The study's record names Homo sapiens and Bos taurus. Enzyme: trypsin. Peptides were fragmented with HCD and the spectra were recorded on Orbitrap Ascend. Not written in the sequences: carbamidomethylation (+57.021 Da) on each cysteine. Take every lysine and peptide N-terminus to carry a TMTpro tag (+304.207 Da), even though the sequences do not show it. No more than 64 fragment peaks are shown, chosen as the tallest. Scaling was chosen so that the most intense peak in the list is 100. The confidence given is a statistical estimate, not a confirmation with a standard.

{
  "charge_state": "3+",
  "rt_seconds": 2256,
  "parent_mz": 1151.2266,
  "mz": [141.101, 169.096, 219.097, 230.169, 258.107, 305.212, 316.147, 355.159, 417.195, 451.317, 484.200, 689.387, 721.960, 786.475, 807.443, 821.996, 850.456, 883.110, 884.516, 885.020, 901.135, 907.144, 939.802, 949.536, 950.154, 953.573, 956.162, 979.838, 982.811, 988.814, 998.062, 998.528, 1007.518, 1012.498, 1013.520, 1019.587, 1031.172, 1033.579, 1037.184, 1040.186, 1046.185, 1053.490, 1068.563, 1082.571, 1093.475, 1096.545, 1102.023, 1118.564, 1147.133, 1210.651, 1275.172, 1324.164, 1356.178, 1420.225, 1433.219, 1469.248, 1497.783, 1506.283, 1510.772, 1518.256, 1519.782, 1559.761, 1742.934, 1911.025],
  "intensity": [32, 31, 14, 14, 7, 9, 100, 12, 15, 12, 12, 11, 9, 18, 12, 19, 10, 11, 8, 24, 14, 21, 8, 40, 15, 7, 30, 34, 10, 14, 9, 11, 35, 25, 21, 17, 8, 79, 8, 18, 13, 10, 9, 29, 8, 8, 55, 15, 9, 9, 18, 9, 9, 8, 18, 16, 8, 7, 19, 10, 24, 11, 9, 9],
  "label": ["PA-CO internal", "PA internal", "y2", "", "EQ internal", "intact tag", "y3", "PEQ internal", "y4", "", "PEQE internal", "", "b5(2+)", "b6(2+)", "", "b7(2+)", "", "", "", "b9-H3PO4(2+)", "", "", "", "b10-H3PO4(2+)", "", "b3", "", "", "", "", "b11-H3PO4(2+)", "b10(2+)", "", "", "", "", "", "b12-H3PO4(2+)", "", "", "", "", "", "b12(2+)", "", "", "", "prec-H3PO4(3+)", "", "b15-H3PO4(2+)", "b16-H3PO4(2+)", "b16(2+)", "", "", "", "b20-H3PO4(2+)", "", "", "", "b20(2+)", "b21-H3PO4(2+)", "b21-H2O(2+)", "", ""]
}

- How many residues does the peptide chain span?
  Residue count: 24.

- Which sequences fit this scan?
  SKEGKEAGS[+79.9663]EPAPEQESTEATPAE
Confidence in the match: very strong, 99%